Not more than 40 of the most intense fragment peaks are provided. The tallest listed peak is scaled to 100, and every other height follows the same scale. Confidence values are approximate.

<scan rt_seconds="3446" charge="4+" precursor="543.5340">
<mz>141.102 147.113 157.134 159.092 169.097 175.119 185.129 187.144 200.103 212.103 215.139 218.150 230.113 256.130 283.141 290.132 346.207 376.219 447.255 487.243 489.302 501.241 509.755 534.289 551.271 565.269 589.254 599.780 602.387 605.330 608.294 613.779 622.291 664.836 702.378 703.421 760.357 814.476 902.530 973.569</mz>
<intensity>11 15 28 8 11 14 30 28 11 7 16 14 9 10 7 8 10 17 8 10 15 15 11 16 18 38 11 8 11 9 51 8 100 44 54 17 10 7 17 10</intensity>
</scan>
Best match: MWRDGRGAAQNIIPASTGAAK
Confidence in the match: near certain, 99%
Chemical formula: C92H151N31O28S; Precursor error: +0.2 ppm; Share of listed intensity explained: 50%; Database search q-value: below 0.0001; Residues the ladder does not order: M1-D4, G5-A9, G18-A19
Annotation: 147.113 (y1), 218.150 (y2), 346.207 (y4), 447.255 (y5), 534.289 (y6), 605.330 (y7), 702.378 (y8), 589.254 (b4), 501.241 (b9++), 565.269 (b10++), 622.291 (b11++), 613.779 (b11-NH3++), 290.132 (a2), 141.102 (int PA-CO), 169.097 (int PA), 200.103 (int AQ), 212.103 (int TGA-H2O), 230.113 (int TGA), 256.130 (int PAS), 159.092 (imm(W))

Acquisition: The sample is from Equus caballus. Proteolytic enzyme: trypsin. Precursor fragmentation: HCD.